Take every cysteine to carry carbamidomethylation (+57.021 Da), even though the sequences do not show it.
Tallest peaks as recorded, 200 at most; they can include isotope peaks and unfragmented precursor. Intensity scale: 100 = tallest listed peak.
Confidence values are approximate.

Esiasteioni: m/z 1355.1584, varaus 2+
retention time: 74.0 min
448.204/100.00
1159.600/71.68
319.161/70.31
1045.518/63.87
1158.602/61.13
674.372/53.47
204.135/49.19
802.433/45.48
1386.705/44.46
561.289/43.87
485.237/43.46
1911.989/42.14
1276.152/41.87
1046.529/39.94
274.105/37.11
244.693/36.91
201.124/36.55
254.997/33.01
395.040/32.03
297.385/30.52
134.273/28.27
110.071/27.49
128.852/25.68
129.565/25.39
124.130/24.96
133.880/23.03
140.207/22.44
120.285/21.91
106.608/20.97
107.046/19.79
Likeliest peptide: DITGDTSFLEMLDILNEQLIEDGK (prob. 90%)
PTMs: none; Calculated monoisotopic mass: 2708.3102 Da; Intensity explained: 62%; Backbone bonds with an ion: 9 of 23; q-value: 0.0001
Labelled peaks: 448.204: y4, 1159.600: y10 M+1, 319.161: y3, 1045.518: y9, 1158.602: y10, 674.372: y6, 204.135: y2, 802.433: y7, 1386.705: y12, 561.289: y5, 485.237: internal LNEQ, 1046.529: y9 M+1, 274.105: internal TGD, 201.124: a2

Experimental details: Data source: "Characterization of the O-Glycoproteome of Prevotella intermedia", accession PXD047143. Organism of origin: Prevotella intermedia ATCC 25611 = DSM 20706. Sample conditions: strain: ATCC 25611. Peptides were generated by digestion with trypsin. Analysis was carried out on Orbitrap Fusion Lumos.